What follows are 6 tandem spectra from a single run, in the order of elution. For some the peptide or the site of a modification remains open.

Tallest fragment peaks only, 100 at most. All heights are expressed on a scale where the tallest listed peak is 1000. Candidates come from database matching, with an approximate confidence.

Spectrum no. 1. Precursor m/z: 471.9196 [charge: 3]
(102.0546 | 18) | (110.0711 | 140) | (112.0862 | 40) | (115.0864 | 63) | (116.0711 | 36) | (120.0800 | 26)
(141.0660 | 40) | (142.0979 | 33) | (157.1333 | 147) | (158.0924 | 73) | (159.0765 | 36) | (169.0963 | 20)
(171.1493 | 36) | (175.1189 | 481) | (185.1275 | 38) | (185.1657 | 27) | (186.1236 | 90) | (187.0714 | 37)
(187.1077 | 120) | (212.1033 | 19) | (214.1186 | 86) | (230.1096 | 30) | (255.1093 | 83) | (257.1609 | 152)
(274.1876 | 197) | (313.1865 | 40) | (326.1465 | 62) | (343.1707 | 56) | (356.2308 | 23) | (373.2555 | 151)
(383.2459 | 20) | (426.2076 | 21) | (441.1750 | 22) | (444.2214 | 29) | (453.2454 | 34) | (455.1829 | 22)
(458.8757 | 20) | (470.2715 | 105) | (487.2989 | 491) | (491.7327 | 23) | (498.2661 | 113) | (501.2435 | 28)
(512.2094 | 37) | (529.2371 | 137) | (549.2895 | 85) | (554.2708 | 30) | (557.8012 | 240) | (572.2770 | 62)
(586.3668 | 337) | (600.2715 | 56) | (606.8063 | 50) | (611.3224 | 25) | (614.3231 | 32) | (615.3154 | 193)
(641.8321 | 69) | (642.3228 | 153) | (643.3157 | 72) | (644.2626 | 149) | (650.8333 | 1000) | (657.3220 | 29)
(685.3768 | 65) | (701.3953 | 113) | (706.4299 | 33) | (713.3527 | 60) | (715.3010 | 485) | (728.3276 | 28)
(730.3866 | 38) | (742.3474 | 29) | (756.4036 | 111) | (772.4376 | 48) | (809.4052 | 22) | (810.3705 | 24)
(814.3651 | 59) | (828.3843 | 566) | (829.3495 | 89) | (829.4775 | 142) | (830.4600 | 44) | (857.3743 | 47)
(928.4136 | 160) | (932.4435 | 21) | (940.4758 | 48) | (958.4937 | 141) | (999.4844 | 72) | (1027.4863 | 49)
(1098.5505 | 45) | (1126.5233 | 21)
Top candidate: IADREGADVNVVR
Certainty: high, 99%
Elemental formula: C58H100N20O21
Monoisotopic mass: 1412.7372 Da
Intensity explained: 63%
Bonds covered: 11 of 12
Labelled peaks: {"102.0546": "Imm-E", "112.0862": "Imm-R-NH3", "157.1333": "a2", "158.0924": "y1-NH3", "159.0765": "int AD-CO", "175.1189": "y1", "185.1275": "b2", "186.1236": "int VN-CO", "187.0714": "int AD", "214.1186": "int VN", "257.1609": "y2-NH3", "274.1876": "y2", "313.1865": "int VNV", "343.1707": "int ADR", "356.2308": "y3-NH3", "373.2555": "y3", "470.2715": "y4-NH3", "487.2989": "y4", "549.2895": "y10-NH3(2+)", "557.8012": "y10(2+)", "586.3668": "y5", "606.8063": "y11-NH3(2+)", "614.3231": "a6", "615.3154": "y11(2+)", "641.8321": "y12-H2O(2+)", "642.3228": "b6", "650.8333": "y12(2+)", "701.3953": "y6", "713.3527": "b7", "772.4376": "y7", "810.3705": "b8-H2O", "828.3843": "b8", "940.4758": "y9-H2O", "958.4937": "y9"}

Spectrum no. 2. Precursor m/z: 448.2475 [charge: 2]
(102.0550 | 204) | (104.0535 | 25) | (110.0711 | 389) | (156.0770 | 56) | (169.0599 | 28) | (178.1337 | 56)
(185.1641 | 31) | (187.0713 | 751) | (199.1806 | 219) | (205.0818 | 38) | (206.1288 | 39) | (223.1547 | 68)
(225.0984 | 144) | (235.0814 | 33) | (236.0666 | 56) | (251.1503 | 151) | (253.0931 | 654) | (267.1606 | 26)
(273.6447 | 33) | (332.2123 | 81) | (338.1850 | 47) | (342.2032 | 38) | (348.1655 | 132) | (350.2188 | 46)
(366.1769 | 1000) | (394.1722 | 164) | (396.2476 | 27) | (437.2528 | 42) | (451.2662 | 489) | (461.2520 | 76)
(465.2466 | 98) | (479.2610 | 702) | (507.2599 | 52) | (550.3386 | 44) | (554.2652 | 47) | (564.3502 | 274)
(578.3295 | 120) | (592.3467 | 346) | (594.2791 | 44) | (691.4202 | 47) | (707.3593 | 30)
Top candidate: LLDHLVEG
Certainty: low, 45%
Labelled peaks: {"102.0550": "Imm-E", "110.0711": "Imm-H", "187.0713": "y2-H2O", "199.1806": "a2", "205.0818": "y2", "342.2032": "b3", "350.2188": "int HLV", "366.1769": "int LDH", "451.2662": "a4", "461.2520": "b4-H2O", "465.2466": "int DHLV", "479.2610": "b4", "564.3502": "a5", "592.3467": "b5", "691.4202": "b6"}

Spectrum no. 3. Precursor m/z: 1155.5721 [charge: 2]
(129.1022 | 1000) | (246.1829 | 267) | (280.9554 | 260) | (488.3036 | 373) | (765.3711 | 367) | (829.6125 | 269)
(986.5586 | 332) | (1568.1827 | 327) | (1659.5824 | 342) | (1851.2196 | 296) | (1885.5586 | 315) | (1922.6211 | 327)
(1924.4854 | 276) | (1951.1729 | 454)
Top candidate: YMKDEMAIDVAGPGSGTVLEVK
Certainty: low, 60%
Labelled peaks: {"129.1022": "y1-H2O", "246.1829": "y2", "488.3036": "y4", "986.5586": "y10"}

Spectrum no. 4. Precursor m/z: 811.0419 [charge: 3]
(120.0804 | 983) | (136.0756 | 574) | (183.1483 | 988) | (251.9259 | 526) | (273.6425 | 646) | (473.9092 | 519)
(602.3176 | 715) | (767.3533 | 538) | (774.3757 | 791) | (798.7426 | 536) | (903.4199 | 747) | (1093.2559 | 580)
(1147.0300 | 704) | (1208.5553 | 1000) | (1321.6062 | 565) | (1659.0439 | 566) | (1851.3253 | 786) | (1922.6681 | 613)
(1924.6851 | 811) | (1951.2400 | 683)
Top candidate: FNSDDATYVPISAFEGDNIAER
Certainty: low, 60%
Labelled peaks: {"120.0804": "Imm-F", "136.0756": "Imm-Y", "602.3176": "y5", "774.3757": "y7", "903.4199": "y8", "1208.5553": "y11"}

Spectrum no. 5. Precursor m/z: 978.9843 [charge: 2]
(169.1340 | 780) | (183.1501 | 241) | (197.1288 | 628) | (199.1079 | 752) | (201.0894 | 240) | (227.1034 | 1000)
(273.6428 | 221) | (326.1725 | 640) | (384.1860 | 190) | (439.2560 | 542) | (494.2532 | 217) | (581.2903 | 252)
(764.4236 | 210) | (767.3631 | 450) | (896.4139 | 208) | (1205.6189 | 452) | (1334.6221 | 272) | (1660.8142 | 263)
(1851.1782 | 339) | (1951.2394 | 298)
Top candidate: AEPEPVEPLVEWSAFEK
Certainty: fairly high, 90%
Elemental formula: C91H133N19O29
Monoisotopic mass: 1955.9517 Da
Intensity explained: 37%
Bonds covered: 6 of 16
Labelled peaks: {"201.0894": "b2", "326.1725": "int EPV", "439.2560": "int VEPL", "494.2532": "y4", "581.2903": "y5", "767.3631": "y6", "896.4139": "y7", "1205.6189": "y10"}

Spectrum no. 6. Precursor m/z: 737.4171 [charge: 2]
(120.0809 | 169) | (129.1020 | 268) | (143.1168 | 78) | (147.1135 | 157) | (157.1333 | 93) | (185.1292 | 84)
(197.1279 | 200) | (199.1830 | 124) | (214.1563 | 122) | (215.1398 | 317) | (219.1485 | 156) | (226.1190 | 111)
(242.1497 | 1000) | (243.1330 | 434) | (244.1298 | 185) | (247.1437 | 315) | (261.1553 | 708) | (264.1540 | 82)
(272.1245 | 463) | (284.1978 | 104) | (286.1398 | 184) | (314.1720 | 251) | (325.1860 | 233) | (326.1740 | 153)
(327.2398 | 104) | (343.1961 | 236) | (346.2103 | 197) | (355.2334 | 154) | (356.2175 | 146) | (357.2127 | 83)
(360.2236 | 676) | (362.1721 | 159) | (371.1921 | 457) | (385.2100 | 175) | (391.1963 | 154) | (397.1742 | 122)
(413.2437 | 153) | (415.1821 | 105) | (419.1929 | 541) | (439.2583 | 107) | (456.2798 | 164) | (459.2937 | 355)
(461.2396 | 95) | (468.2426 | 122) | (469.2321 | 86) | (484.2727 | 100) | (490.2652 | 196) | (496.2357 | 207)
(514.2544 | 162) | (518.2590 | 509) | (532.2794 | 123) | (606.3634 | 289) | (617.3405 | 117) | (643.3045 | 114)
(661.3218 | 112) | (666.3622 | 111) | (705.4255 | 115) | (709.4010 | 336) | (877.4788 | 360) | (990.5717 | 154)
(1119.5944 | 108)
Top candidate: AGILEIGDVFVVNK
Certainty: high, 99%
Elemental formula: C68H112N16O20
Monoisotopic mass: 1472.8239 Da
Intensity explained: 56%
Bonds covered: 10 of 13
Labelled peaks: {"120.0809": "Imm-F", "129.1020": "y1-H2O", "147.1135": "y1", "214.1563": "a3", "242.1497": "b3", "244.1298": "y2-NH3", "261.1553": "y2", "272.1245": "int GDV", "284.1978": "int GIL", "286.1398": "int IGD", "327.2398": "a4", "343.1961": "y3-NH3", "346.2103": "int VFV", "355.2334": "b4", "356.2175": "int ILE", "360.2236": "y3", "362.1721": "int DVF", "385.2100": "int IGDV", "415.1821": "int EIGD", "419.1929": "int GDVF", "456.2798": "a5", "459.2937": "y4", "461.2396": "int DVFV", "484.2727": "b5", "606.3634": "y5", "705.4255": "y6", "877.4788": "y8", "990.5717": "y9", "1119.5944": "y10"}

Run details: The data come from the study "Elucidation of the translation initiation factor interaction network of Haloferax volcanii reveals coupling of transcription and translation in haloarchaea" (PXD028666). The biological source of the sample is Haloferax volcanii. The study maps the protein-protein interaction network of archaeal translation initiation factors and RNA polymerase subunits in Haloferax volcanii. N-terminally His6-tagged baits were overproduced in deletion or wild-type strains, affinity isolated under high salt, and co-isolated proteins identified by LC-MS/MS, with DHFR-overproducing and empty-vector strains as negative controls, in three biological replicates. Sample conditions: material: cytoplasmic extract, nickel affinity eluate; extract: His6-tag co-affinity isolation, tryptic digest. Enzyme: trypsin. Note that the data were acquired on LTQ Orbitrap Velos with HCD fragmentation.